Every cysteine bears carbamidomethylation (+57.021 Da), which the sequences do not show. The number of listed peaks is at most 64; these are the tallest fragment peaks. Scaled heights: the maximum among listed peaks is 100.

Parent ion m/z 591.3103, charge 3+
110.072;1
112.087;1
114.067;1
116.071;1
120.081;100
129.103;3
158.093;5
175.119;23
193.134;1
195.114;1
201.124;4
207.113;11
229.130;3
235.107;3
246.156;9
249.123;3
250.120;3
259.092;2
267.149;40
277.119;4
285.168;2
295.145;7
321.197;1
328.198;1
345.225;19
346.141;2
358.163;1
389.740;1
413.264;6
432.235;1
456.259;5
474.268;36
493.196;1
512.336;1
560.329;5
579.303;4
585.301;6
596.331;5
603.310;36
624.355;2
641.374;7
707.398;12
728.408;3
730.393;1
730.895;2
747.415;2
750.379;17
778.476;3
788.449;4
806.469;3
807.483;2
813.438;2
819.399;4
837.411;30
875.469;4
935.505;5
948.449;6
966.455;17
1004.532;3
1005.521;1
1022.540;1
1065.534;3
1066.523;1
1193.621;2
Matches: {"FFQRKVESFEEVAR": "99%"}
Molecular formula: C81H122N22O23
Calculated monoisotopic mass: 1770.9053 Da
Bonds covered: 11 of 13
Organism: Homo sapiens
Neutral mass: 1770.909 Da
Residues whose order the peaks leave open: Q3-R4
Fragment assignments:
m/z 112.09: imm R-NH3
m/z 120.08: imm F
m/z 158.09: y1-NH3
m/z 175.12: y1
m/z 207.11: internal SF-CO
m/z 229.13: y2-NH3
m/z 235.11: internal SF
m/z 246.16: y2
m/z 249.12: internal FE-CO
m/z 259.09: internal EE
m/z 267.15: a2
m/z 277.12: internal FE
m/z 285.17: internal QR
m/z 295.15: b2
m/z 328.20: y3-NH3
m/z 345.23: y3
m/z 358.16: internal EEV
m/z 413.26: internal QRK
m/z 432.24: internal FQR
m/z 456.26: y4-H2O
m/z 474.27: y4
m/z 493.20: internal ESFE
m/z 560.33: internal FQRK
m/z 579.30: b4
m/z 603.31: y5
m/z 707.40: b5
m/z 730.39: y12-H2O++
m/z 730.90: y12-H2O++ iso1
m/z 750.38: y6
m/z 778.48: a6
m/z 788.45: b6-H2O
m/z 806.47: b6
m/z 819.40: y7-H2O
m/z 837.41: y7
m/z 935.51: b7
m/z 948.45: y8-H2O
m/z 966.46: y8
m/z 1004.53: b8-H2O
m/z 1005.52: b8-NH3
m/z 1022.54: b8
m/z 1065.53: y9
m/z 1193.62: y10

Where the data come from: Sample from Homo sapiens. Digest: trypsin. For these spectra the fragmentation method was HCD.